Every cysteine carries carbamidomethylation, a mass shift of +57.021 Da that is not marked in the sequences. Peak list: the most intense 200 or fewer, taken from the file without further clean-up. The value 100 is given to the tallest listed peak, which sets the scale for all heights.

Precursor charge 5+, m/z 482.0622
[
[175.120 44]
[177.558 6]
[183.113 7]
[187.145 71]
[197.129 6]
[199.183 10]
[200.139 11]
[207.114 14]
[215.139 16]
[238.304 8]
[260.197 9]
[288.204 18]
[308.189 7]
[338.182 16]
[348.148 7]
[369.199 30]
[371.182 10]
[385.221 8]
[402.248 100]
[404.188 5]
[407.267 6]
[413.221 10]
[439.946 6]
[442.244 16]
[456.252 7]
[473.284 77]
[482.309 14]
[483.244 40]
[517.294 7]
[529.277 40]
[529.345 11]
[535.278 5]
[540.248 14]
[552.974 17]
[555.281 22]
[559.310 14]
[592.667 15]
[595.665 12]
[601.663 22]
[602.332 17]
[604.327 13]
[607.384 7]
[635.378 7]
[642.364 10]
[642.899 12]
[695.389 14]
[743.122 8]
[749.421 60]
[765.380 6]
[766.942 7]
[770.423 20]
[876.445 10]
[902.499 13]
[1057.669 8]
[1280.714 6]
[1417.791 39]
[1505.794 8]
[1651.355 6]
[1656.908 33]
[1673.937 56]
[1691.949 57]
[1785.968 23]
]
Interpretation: GRLDSIQLLHFHLGSQMANIR (prob. 0.99)
Formula: C105H172N34O29S; Bond coverage: 12 of 20; Order not shown by the fragments: G1-D4, L8-F11, G14-Q16
Identified fragments: y1 +R 175.120, y2 +I 288.204, y3 +N 402.248, y4 +A 473.284, y5 +M 604.327, y8 +GSQ 876.445, b4 442.244, b5 +S 529.277, b6 +I 642.364, b7 +Q 770.423, b11 1280.714, b12 +H 1417.791, b16+++ 601.663, y3-NH3 385.221, y4-NH3 456.252, y10-NH3++ 555.281, y13-H2O 1505.794, b15-H2O 1656.908, b16-NH3 1785.968, precursor++++ 602.332, int(LHFH) 535.278

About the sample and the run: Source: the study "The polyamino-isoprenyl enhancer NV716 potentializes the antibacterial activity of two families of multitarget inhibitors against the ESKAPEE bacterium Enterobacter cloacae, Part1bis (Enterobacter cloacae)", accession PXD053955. Organism of origin: Enterobacter cloacae. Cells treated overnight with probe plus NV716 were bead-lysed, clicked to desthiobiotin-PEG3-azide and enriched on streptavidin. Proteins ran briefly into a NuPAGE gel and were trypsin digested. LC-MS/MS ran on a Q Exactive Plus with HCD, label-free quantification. Sample conditions: strain: ATCC 23355; material: cell lysate; extract: streptavidin enrichment of click-labelled proteins. enzyme=trypsin. Instrument = Q Exactive Plus. The peak lists were processed by MaxQuant, which moves fragments of known charge to their 1+ m/z.